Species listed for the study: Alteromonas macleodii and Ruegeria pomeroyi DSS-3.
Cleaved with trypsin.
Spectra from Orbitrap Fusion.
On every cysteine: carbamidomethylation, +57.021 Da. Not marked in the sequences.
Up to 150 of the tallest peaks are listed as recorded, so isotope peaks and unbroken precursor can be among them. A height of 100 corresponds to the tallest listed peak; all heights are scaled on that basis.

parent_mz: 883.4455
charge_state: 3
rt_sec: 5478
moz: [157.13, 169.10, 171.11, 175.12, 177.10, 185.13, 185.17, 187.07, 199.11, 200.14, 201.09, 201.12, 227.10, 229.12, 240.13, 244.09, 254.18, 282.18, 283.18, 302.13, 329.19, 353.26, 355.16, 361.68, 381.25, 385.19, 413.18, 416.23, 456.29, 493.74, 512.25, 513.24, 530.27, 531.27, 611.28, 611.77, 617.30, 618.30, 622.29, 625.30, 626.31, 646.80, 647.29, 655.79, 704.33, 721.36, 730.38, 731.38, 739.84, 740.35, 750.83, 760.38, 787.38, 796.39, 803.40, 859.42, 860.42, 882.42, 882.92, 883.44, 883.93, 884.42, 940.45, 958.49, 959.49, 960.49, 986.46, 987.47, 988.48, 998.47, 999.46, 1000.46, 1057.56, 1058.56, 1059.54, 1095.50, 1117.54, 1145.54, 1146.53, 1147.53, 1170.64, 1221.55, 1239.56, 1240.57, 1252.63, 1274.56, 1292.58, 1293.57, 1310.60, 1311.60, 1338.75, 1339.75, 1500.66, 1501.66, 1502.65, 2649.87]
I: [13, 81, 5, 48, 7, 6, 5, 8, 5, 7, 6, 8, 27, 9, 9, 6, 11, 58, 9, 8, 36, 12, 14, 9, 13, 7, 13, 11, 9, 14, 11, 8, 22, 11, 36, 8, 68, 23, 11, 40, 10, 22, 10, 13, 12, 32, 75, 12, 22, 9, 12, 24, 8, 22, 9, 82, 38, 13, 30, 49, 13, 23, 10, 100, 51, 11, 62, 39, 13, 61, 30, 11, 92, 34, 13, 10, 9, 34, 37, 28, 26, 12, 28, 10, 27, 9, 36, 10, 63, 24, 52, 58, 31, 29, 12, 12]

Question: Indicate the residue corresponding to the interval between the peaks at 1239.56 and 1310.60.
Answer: Gap of 71.04 observed, consistent with residue mass 71.04 for alanine (A).

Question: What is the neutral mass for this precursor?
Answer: Neutral mass = 3 × (m/z − 1.00728) = 2647.315 Da.

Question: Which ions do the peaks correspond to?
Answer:
- y9+, 958.49
- y10+, 1057.56
- y8+, 859.42
- int. AP, 169.10
- y7+, 730.38
- y6+, 617.30
- b14+, 1310.60
- y13+ isotope, 1339.75
- int. PAI, 282.18
- y13+, 1338.75
- y9+ isotope, 959.49
- y1+, 175.12
- y8+ isotope, 860.42
- y3+, 329.19
- b14-H2O+, 1292.58
- b13-H2O++, 611.28
- y10+ isotope, 1058.56
- b7+, 721.36
- b13+, 1239.56
- y11+, 1170.64
- b14+ isotope, 1311.60
- y6+ isotope, 618.30
- y5+, 530.27
- b17++, 796.39
- b16++, 739.84
- b14-H2O++, 646.80
- b14++, 655.79
- int. AI-CO, 157.13
- int. PAIV, 381.25
- y7+ isotope, 731.38
- b15++, 704.33
- b13-H2O+, 1221.55
- b6+, 622.29
- y4+, 416.23
- y5+ isotope, 531.27
- y5-H2O+, 512.25
- y9+ 2nd isotope, 960.49
- b14-H2O+ isotope, 1293.57
- b11+, 1095.50
- b13+ isotope, 1240.57
- b14-H2O++ isotope, 647.29
- int. APA, 240.13
- int. PAI isotope, 283.18
- b16++ isotope, 740.35
- int. VE, 229.12
- b17-H2O++, 787.38
- int. GE, 187.07
- int. IS, 201.12
- b13-NH3++, 611.77
- y5-NH3+, 513.24
- int. AI, 185.13
- int. GEG, 244.09

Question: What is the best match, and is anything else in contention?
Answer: AGEINHVSTGEGSAPAIVVEISNSPGR
Match confidence: confident, 99%
Could also be: none found
Further peaks fit a co-eluting peptide: RPEGANPFEFPEQCPECGSPAIR, 3+, precursor 882.41. Ions: y4+ 456.29, b6+ 625.30, y7+ 760.38, b9+ 998.47, b10+ 1145.54, y11+ 1274.56, y13+ 1500.66